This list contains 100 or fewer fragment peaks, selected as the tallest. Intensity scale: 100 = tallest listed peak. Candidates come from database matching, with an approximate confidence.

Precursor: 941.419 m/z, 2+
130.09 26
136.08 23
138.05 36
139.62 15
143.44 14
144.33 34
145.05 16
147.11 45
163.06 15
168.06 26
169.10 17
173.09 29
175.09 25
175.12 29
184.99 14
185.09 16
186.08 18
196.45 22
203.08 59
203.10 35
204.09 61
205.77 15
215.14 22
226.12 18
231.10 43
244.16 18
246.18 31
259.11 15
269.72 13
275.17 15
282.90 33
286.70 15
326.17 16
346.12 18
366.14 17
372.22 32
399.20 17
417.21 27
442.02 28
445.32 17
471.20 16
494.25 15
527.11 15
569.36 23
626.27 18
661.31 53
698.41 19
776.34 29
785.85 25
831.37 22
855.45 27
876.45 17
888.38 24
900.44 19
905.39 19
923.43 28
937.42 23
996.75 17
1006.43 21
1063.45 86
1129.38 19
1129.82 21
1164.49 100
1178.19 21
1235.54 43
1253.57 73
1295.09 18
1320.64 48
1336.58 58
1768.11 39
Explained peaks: y1 = 147.11, y6 = 661.31, y7 = 776.34, y8 = 905.39, y9 = 1006.43, y10 = 1063.45, y11 = 1164.49, y12 = 1235.54, y13 = 1336.58, b2 = 203.08, b4 = 417.21, y1-NH3 = 130.09, y16-H2O++ = 831.37, b4-H2O = 399.20, a2 = 175.09, int(TED) = 346.12
Peptide call: AMLTETATGTEDGQEEAK
ID confidence: very high, 99%
Alternatives: none close
Mods: none
Chemical formula: C75H124N20O34S
Calculated monoisotopic mass: 1880.8310 Da
Matched intensity: 33%
Cleavages seen: 11 of 17
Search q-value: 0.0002
Neutral mass: 1880.823 Da

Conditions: Origin (species): Sparus aurata. Sample conditions: material: skin mucus; treatment: hypoxia. Digested with trypsin. Mass spectrometer used: Q Exactive.